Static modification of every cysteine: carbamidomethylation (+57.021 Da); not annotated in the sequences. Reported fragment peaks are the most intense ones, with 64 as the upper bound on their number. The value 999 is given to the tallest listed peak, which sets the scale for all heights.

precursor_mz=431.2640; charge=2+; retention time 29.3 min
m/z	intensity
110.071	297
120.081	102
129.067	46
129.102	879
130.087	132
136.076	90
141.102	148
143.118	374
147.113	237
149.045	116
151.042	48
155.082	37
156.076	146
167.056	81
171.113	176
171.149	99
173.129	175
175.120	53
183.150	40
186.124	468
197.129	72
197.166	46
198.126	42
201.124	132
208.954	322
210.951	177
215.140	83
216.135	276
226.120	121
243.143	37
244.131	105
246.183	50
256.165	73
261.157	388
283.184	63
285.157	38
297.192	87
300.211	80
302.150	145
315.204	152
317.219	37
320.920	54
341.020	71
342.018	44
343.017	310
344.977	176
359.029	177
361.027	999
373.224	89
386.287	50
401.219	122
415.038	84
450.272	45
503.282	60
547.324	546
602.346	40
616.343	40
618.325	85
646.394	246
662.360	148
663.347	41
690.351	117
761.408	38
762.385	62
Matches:
#1 SKVPGFVK (very strong)
Molecular formula: C41H68N10O10
Calculated mass: 860.5120 Da
Intensity explained: 29%
Bonds covered: 5 of 7
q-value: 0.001
Protein match: Phosphatidylinositol transfer protein beta isoform (pitpnb, F1QRW4)
Taxon: Danio rerio
Assigned peaks:
- imm. F, 120.081
- y1-H2O, 129.102
- y1-NH3, 130.087
- y1, 147.113
- b2-H2O, 198.126
- b2, 216.135
- y2, 246.183
- b3-H2O, 297.192
- b3, 315.204
- y4, 450.272
- y5, 547.324
- b6, 616.343
- y6, 646.394

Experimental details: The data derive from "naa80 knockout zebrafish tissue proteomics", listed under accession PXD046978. Sample from Danio rerio. The protein sample was treated with trypsin for digestion. Mass spectrometer: Orbitrap Exploris 480. Fragmentation method: HCD.